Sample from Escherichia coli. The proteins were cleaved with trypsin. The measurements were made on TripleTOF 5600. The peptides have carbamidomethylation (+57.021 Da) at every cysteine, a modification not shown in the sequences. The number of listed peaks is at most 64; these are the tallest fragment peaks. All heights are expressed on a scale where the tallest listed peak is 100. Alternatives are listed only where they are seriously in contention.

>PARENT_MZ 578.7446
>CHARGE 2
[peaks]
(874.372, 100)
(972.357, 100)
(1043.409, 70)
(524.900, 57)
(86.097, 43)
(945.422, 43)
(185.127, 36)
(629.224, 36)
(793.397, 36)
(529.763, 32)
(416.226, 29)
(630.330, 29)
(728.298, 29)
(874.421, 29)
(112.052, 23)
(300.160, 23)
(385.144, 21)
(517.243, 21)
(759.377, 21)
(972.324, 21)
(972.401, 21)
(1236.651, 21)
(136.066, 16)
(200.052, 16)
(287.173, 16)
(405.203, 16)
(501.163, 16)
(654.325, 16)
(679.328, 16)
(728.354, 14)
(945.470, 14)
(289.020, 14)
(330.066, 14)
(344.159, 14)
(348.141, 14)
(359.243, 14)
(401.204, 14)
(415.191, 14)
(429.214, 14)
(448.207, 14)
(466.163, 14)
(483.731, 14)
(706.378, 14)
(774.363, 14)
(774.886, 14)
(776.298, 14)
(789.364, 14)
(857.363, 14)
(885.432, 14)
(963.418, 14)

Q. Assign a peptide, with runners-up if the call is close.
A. LADEVDES[Phospho]AK (confident, 99%)

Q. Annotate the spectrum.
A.
385.144: y3
629.224: y5
728.298: y6
972.357: y8
1043.409: y9
185.127: b2
300.160: b3
287.173: y3-H3PO4
416.226: y4-H3PO4
874.372: y8-H3PO4
945.422: y9-H3PO4
529.763: precursor-H3PO4^2+
86.097: imm(L/I)

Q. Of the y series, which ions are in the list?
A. y3, y5, y6, y8 and y9.

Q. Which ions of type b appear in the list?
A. b2 and b3.